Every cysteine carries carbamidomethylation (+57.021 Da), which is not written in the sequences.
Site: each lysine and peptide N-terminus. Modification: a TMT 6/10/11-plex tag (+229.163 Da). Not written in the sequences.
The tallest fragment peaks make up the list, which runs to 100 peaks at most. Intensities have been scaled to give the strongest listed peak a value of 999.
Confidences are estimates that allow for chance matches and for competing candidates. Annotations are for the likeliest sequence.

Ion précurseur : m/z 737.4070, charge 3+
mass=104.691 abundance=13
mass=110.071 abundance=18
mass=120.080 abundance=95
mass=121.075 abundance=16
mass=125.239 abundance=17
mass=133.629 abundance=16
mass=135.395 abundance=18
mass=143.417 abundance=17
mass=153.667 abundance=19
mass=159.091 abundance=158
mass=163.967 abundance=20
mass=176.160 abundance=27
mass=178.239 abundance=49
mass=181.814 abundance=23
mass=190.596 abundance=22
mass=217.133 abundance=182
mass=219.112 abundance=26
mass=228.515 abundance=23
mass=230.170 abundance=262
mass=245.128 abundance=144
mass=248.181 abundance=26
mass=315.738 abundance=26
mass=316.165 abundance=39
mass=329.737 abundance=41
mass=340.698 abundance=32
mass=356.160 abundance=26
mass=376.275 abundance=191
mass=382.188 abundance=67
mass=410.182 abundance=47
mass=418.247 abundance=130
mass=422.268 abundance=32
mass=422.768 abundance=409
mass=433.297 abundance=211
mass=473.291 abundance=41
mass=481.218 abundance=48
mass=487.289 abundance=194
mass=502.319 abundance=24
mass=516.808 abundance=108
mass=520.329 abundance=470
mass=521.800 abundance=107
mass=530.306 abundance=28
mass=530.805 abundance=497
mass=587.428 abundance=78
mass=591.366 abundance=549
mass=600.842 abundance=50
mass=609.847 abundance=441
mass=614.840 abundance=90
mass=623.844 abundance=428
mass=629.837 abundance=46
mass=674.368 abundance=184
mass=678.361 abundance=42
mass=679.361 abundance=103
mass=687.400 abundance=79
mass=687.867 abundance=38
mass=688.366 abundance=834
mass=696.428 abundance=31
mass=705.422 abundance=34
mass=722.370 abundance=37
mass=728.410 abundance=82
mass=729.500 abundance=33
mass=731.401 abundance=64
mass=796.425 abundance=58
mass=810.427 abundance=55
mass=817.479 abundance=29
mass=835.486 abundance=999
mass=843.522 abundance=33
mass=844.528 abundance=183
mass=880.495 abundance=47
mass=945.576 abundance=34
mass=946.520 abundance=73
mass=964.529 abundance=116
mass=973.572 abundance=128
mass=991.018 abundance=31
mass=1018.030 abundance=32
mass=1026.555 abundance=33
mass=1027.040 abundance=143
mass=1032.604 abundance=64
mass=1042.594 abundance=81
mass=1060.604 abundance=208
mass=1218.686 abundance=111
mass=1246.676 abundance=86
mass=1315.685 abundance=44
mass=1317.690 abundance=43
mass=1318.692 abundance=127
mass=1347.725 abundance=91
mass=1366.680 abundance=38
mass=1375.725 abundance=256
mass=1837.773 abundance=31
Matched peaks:
m/z 376.275: y1
m/z 433.297: y2
m/z 520.329: y3
m/z 591.366: y4
m/z 835.486: y6
m/z 418.247: y6++
m/z 964.529: y7
m/z 1366.680: y10
m/z 587.428: b1
m/z 329.737: b2++
m/z 729.500: b3
m/z 844.528: b4
m/z 422.768: b4++
m/z 973.572: b5
m/z 487.289: b5++
m/z 1060.604: b6
m/z 530.805: b6++
m/z 1246.676: b7
m/z 623.844: b7++
m/z 1375.725: b8
m/z 688.366: b8++
m/z 810.427: b10++
m/z 502.319: y3-H2O
m/z 817.479: y6-H2O
m/z 946.520: y7-H2O
m/z 1042.594: b6-H2O
m/z 521.800: b6-H2O++
m/z 614.840: b7-H2O++
m/z 679.361: b8-H2O++
m/z 945.576: a5
m/z 1032.604: a6
m/z 1218.686: a7
m/z 1347.725: a8
m/z 731.401: parent-H2O+++
m/z 217.133: internal PF-CO
m/z 219.112: internal FA
m/z 245.128: internal PF
m/z 316.165: internal PFA
m/z 120.080: immonium F
m/z 159.091: immonium W
m/z 230.170: intact tag
Plausible peptides: {"KAADESWEPFASGK": 0.99}
PTMs: only the fixed ones
Chemical formula: C92[13C]12H159N20[15N]3O29
Mass error: +0.2 ppm
Cleavages seen: 12 of 13
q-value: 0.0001
Organism: Felis catus
Order not fixed by the main ion series: P9-F10

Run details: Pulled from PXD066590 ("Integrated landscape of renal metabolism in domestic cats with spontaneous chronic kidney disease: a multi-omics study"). Species: Felis catus. Proteins were digested with trypsin. The mass spectrometer used for acquisition was Orbitrap Fusion Lumos.